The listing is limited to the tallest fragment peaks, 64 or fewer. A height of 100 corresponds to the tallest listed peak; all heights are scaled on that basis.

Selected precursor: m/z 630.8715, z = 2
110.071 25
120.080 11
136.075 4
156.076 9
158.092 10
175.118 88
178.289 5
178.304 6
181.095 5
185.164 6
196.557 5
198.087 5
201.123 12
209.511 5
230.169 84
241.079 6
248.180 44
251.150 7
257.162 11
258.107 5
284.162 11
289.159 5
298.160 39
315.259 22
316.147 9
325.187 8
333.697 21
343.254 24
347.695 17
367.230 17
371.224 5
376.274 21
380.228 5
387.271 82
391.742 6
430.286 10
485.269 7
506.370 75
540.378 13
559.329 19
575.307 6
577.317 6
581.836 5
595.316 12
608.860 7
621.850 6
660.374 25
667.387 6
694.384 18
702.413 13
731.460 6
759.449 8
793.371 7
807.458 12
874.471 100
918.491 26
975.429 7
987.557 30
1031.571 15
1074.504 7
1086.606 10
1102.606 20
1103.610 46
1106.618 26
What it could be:
1. [TMT6plex]-LSETVDLVR (99%)
Modified residues: a TMT 6/10/11-plex tag on the N-terminus
Chemical formula: C52[13C]4H98N13[15N]O18
Mass error: -0.3 ppm
Bonds covered: 8 of 8
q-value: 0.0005
Residues the ladder does not order: none
Assignments: [(158.092, "y1-NH3+"), (175.118, "y1+"), (201.123, "internal-TV"), (230.169, "tag ion"), (257.162, "y2-NH3+"), (315.259, "a1+"), (343.254, "b1+"), (387.271, "y3+"), (430.286, "b2+"), (485.269, "y4-NH3+"), (559.329, "b3+"), (660.374, "b4+"), (702.413, "y6+"), (759.449, "b5+"), (874.471, "b6+"), (918.491, "y8+"), (987.557, "b7+"), (1086.606, "b8+")]

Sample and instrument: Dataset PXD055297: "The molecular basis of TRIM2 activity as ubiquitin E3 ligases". Species listed for the study: Homo sapiens and Mus musculus. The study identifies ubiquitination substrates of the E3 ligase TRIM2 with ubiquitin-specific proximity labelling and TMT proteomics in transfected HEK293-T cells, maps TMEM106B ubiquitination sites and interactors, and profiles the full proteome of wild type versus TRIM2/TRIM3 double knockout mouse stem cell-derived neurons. Conditions of this sample: method: TMT isobaric labelling, high pH reversed-phase fractionation, nanoLC-MS/MS DDA; fraction: fraction 10. Digestion of the proteins employed trypsin. Fragmentation was done with HCD.